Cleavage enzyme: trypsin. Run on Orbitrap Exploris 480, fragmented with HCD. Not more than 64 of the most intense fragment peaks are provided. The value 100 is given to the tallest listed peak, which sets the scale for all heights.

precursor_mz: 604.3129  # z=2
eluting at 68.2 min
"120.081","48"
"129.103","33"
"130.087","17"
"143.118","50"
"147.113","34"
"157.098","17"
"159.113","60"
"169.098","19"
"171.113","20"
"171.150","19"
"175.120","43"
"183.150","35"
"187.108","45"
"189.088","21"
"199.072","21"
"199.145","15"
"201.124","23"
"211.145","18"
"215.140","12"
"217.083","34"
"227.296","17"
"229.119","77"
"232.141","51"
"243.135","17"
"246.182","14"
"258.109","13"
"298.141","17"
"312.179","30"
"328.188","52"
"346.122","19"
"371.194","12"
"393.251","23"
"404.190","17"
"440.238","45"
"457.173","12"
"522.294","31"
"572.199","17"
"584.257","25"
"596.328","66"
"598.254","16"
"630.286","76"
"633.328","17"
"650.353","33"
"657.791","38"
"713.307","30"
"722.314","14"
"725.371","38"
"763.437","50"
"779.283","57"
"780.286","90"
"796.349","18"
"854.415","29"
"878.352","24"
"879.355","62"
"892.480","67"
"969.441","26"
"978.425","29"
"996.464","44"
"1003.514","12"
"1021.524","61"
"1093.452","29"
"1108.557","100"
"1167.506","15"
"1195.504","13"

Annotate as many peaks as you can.
147.113 is y1; 246.182 is y2; 393.251 is y3; 522.294 is y4; 650.353 is y5; 763.437 is y6; 892.480 is y7; 1021.524 is y8; 1108.557 is y9; 187.108 is b2; 129.103 is y1-H2O; 130.087 is y1-NH3; 633.328 is y5-NH3; 1003.514 is y8-H2O; 169.098 is b2-H2O; 298.141 is b3-H2O; 159.113 is a2; 371.194 is int(ELQ); 120.081 is imm(F)

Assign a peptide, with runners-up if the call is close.
* VSEELQEFVK, probability 0.99

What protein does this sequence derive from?
Pentatricopeptide repeat-containing protein At3g49240, mitochondrial (EMB1796, Q9M3A8), residues 523 to 532 (not unique: other genes encoding it, 1).

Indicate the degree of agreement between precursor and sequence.
Error in ppm: -1.6 (calculated m/z 604.3139).